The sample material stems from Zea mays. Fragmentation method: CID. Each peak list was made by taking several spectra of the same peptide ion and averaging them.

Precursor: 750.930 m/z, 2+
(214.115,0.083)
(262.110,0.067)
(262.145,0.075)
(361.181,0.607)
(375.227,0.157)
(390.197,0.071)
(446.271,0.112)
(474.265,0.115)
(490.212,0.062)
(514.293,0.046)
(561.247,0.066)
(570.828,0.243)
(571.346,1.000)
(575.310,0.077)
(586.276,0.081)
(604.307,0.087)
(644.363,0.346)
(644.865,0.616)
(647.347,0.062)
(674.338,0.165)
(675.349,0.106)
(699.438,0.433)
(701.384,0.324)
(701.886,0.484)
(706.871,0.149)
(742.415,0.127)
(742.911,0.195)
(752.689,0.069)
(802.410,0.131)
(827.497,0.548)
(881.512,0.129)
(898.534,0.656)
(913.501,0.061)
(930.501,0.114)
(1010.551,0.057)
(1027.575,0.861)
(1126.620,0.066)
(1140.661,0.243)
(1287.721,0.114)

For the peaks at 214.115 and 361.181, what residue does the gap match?
The distance between the peaks is 147.066, which fits the residue mass of phenylalanine (F), 147.068.

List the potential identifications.
VNFIEAQKPVLSR (0.99)

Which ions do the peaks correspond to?
y5 at 571.346, y8 at 898.534, b3 at 361.181, y7 at 827.497, y12^2 M+1 at 701.886, y6 at 699.438, y11^2 at 644.363, y12^2 at 701.384, y10 at 1140.661, y10^2 at 570.828, parent-NH3^2 M+1 at 742.911, b6 at 674.338, y3 at 375.227, b7 at 802.410, y8-NH3 at 881.512, parent-NH3^2 at 742.415, b4 at 474.265, y11 at 1287.721, b8 at 930.501, a4 at 446.271, b6 M+1 at 675.349, b2 at 214.115, b5-NH3 at 586.276, y2 at 262.145, FIE internal at 390.197, NF internal at 262.110, b10 at 1126.620